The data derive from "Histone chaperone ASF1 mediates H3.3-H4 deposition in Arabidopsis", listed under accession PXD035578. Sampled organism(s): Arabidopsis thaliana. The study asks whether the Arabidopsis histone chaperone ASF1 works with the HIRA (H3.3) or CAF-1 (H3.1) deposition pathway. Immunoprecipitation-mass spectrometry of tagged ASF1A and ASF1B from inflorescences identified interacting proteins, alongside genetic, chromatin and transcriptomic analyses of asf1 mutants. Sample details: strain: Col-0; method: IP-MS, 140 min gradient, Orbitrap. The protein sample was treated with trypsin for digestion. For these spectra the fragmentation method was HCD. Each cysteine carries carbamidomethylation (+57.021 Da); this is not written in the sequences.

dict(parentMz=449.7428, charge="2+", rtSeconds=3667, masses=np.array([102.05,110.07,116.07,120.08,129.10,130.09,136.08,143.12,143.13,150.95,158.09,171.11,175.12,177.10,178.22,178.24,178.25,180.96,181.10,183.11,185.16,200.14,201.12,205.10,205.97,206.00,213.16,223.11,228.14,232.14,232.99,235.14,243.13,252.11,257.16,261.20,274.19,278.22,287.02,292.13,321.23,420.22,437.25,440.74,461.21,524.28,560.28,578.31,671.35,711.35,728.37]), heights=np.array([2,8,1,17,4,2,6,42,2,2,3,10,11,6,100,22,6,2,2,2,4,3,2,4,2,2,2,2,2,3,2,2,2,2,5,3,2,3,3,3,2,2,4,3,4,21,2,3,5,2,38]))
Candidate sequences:
1) GLGFSYVR	99%
Mods: none | Chemical formula: C42H63N11O11 | Calculated mass: 897.4709 Da | Explained intensity: 49% | Backbone bonds with an ion: 6 of 7
Annotation:
imm F: 120.08
imm Y: 136.08
a(2): 143.12
y(1)-NH3: 158.09
b(2): 171.11
y(1): 175.12
int GF-CO: 177.10
a(3): 200.14
int GF: 205.10
b(3): 228.14
y(2)-NH3: 257.16
y(2): 274.19
int GFS: 292.13
y(3)-NH3: 420.22
y(3): 437.25
p-H2O^2: 440.74
y(4): 524.28
y(5): 671.35
y(6)-NH3: 711.35
y(6): 728.37